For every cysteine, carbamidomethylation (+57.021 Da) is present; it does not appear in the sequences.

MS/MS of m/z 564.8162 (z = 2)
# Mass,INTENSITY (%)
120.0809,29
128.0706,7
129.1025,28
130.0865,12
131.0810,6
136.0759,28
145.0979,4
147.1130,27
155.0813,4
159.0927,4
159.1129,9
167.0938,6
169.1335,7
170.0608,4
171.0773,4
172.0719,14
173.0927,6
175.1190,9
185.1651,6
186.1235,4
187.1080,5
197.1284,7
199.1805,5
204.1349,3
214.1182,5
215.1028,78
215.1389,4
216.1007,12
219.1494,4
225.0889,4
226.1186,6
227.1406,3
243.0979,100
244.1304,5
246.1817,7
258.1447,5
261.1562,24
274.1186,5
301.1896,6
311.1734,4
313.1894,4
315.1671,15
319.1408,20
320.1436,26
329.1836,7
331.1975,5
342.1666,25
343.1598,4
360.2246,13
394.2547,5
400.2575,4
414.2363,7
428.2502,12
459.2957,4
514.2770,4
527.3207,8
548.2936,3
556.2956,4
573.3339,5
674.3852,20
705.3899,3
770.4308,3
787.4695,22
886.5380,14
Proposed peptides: {"(+26)-SEVITNVVNK": "85%"}
Mods: an acetaldehyde adduct on the N-terminus
Monoisotopic mass: 1127.6186 Da
Precursor mass error: -0.7 ppm
Cleavages seen: 8 of 9
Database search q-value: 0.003
Stretches of unproven order: S1-E2
Matched peaks:
m/z 147.1130: y1
m/z 261.1562: y2
m/z 360.2246: y3
m/z 459.2957: y4
m/z 573.3339: y5
m/z 674.3852: y6
m/z 787.4695: y7
m/z 886.5380: y8
m/z 243.0979: b2
m/z 342.1666: b3
m/z 556.2956: b5
m/z 129.1025: y1-H2O
m/z 130.0865: y1-NH3
m/z 244.1304: y2-NH3
m/z 329.1836: y6-NH3++
m/z 225.0889: b2-H2O
m/z 215.1028: a2
m/z 186.1235: internal NV-CO
m/z 197.1284: internal IT-H2O
m/z 214.1182: internal NV
m/z 215.1389: internal IT
m/z 313.1894: internal NVV
m/z 315.1671: internal TNV
m/z 414.2363: internal TNVV
m/z 428.2502: internal VITN

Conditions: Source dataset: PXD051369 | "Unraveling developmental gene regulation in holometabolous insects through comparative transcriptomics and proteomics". Sample organism: Bombyx mori. The sample: material: whole animal; time: egg, freshly laid (white); stage: egg. Proteolysis was carried out with trypsin. The instrument was Orbitrap Exploris 480, and the fragmentation method was HCD.